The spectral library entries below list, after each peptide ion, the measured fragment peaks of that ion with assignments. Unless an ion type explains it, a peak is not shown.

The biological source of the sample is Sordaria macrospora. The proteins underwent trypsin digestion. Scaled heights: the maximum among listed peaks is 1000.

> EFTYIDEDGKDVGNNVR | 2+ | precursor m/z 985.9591
175.12 | 143 (y1)
237.12 | 101 (int. TY-CO)
249.12 | 204 (a2)
259.11 | 97 (b2-H2O)
265.12 | 149 (int. TY)
274.19 | 43 (y2)
277.12 | 183 (b2)
360.15 | 481 (b3-H2O)
378.16 | 303 (b3)
388.23 | 45 (y3)
392.18 | 42 (int. YID)
493.23 | 46 (int. TYID)
502.27 | 36 (y4)
513.23 | 78 (a4)
523.22 | 312 (b4-H2O)
541.23 | 124 (b4)
559.29 | 450 (y5)
636.31 | 54 (b5-H2O)
654.31 | 49 (b5)
658.36 | 572 (y6)
715.84 | 47 (y13++)
773.39 | 444 (y7)
797.38 | 53 (y14++)
839.39 | 40 (y15-NH3++)
847.89 | 34 (y15++)
901.48 | 86 (y8)
958.51 | 634 (y9)
977.45 | 458 (precursor-NH3++)
1056.51 | 47 (y10-NH3)
1073.53 | 369 (y10)
1184.56 | 94 (y11-H2O)
1202.57 | 394 (y11)
1295.53 | 34 (b11-H2O)
1296.53 | 52 (b11-NH3)
1299.59 | 101 (y12-H2O)
1313.54 | 32 (b11)
1317.60 | 1000 (y12)
1412.61 | 36 (b12)
1413.65 | 108 (y13-NH3)
1430.69 | 237 (y13)
Probability correct: 99%

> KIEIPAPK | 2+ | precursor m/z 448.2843
70.07 | 262 (Imm-P)
84.05 | 16 (Imm-E-H2O)
84.08 | 1000 (Imm-K-NH3)
101.11 | 101 (a1)
102.06 | 15 (Imm-E)
129.10 | 927 (y1-H2O)
130.09 | 40 (y1-NH3)
141.10 | 20 (int. PA-CO)
147.11 | 105 (y1)
169.10 | 49 (int. PA)
214.19 | 18 (a2)
215.14 | 32 (int. IE-CO)
224.18 | 22 (b2-H2O)
225.16 | 51 (b2-NH3)
227.14 | 16 (y2-NH3)
242.19 | 46 (b2)
243.13 | 70 (int. IE)
244.17 | 713 (y2)
315.20 | 22 (y3)
340.19 | 13 (int. EIP)
353.22 | 16 (b3-H2O)
354.20 | 37 (b3-NH3)
356.22 | 19 (int. IEI)
411.22 | 39 (int. EIPA)
412.26 | 507 (y4)
439.28 | 14 (precursor-H2O++)
439.77 | 226 (precursor-NH3++)
456.32 | 23 (a4)
467.29 | 35 (b4-NH3)
484.31 | 74 (b4)
525.34 | 102 (y5)
624.41 | 54 (a6)
635.37 | 25 (b6-NH3)
636.37 | 58 (y6-H2O)
652.40 | 152 (b6)
654.38 | 336 (y6)
767.47 | 229 (y7)
Probability correct: 99%

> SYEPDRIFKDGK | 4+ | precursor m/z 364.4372
102.06 | 37 (Imm-E)
112.09 | 15 (Imm-R-NH3)
120.08 | 227 (Imm-F)
129.10 | 467 (y1-H2O)
130.09 | 57 (y1-NH3)
136.08 | 689 (Imm-Y)
147.11 | 75 (y1)
186.12 | 60 (y2-H2O)
187.11 | 45 (y2-NH3)
204.13 | 370 (y2)
223.11 | 1000 (a2)
244.13 | 14 (int. KD)
251.10 | 71 (b2)
265.12 | 234 (int. YE-CO)
276.17 | 14 (int. FK)
293.11 | 59 (int. YE)
301.15 | 16 (y3-H2O)
319.16 | 190 (y3)
369.19 | 25 (int. PDR)
391.20 | 14 (int. FKD)
429.24 | 49 (y4-H2O)
447.26 | 109 (y4)
480.76 | 16 (y8-H2O++)
529.29 | 52 (y9-H2O++)
594.32 | 80 (y5)
629.34 | 36 (int. PDRIF)
1075.58 | 237 (y9)
Probability correct: 99%

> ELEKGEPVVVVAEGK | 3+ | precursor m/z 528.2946
129.10 | 227 (y1-H2O)
130.09 | 32 (y1-NH3)
147.11 | 61 (y1)
169.13 | 110 (int. PV-CO)
171.11 | 68 (int. VA)
171.15 | 321 (int. VV-CO)
186.12 | 94 (y2-H2O)
187.07 | 47 (int. GE)
197.13 | 229 (int. PV)
199.14 | 231 (int. VV)
201.09 | 32 (int. AE)
204.13 | 432 (y2)
215.14 | 99 (a2)
225.12 | 119 (b2-H2O)
227.10 | 39 (int. EP)
240.13 | 90 (int. EK-H2O)
243.13 | 35 (b2)
258.15 | 40 (int. EK)
270.18 | 59 (int. VVA)
284.12 | 74 (int. GEP)
298.21 | 57 (int. VVV)
300.16 | 49 (int. VAE)
315.17 | 282 (y3-H2O)
333.18 | 215 (y3)
354.17 | 60 (b3-H2O)
357.17 | 26 (int. VAEG)
383.19 | 59 (b7-H2O++)
399.22 | 74 (int. VVAE)
404.21 | 659 (y4)
412.22 | 148 (int. KGEP)
482.26 | 41 (b4-H2O)
503.28 | 970 (y5)
539.28 | 38 (b5-H2O)
602.35 | 1000 (y6)
668.33 | 527 (b6-H2O)
686.33 | 300 (b6)
701.42 | 714 (y7)
765.38 | 189 (b7-H2O)
783.39 | 141 (b7)
800.48 | 54 (y8)
864.44 | 491 (b8-H2O)
882.46 | 590 (b8)
897.55 | 34 (y9)
963.51 | 165 (b9-H2O)
981.53 | 204 (b9)
Probability correct: 99%

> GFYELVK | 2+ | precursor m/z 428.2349
84.08 | 25 (Imm-K-NH3)
86.10 | 24 (Imm-L/I)
120.08 | 579 (Imm-F)
129.10 | 55 (y1-H2O)
130.09 | 48 (y1-NH3)
136.08 | 262 (Imm-Y)
147.11 | 141 (y1)
177.10 | 1000 (a2)
205.10 | 99 (b2)
228.17 | 11 (y2-H2O)
243.13 | 34 (int. EL)
246.18 | 152 (y2)
265.12 | 36 (int. YE-CO)
293.11 | 278 (int. YE)
359.26 | 122 (y3)
406.20 | 214 (int. YEL)
470.30 | 55 (y4-H2O)
488.31 | 125 (y4)
505.26 | 16 (int. YELV)
651.37 | 398 (y5)
Probability correct: 99%

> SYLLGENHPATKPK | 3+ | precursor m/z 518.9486
110.07 | 75 (Imm-H)
129.10 | 139 (y1-H2O)
130.09 | 23 (y1-NH3)
136.08 | 113 (Imm-Y)
147.11 | 48 (y1)
155.08 | 11 (int. AT-H2O)
173.09 | 41 (int. AT)
199.18 | 103 (int. LL-CO)
223.11 | 1000 (a2)
226.16 | 101 (y2-H2O)
227.18 | 28 (int. LL)
230.15 | 43 (int. TK)
244.17 | 257 (y2)
249.16 | 30 (int. YL-CO)
251.10 | 427 (b2)
270.14 | 34 (int. PAT)
277.15 | 10 (int. YL)
364.19 | 123 (b3)
372.26 | 23 (y3)
398.24 | 70 (int. PATK)
438.17 | 66 (int. GENH)
473.31 | 23 (y4)
544.34 | 18 (y5)
623.39 | 31 (y6-H2O)
641.40 | 385 (y6)
760.45 | 14 (y7-H2O)
778.45 | 34 (y7)
892.50 | 30 (y8)
1060.56 | 23 (y10-H2O)
1078.57 | 319 (y10)
1173.64 | 56 (y11-H2O)
1191.65 | 206 (y11)
1304.74 | 195 (y12)
Probability correct: 99%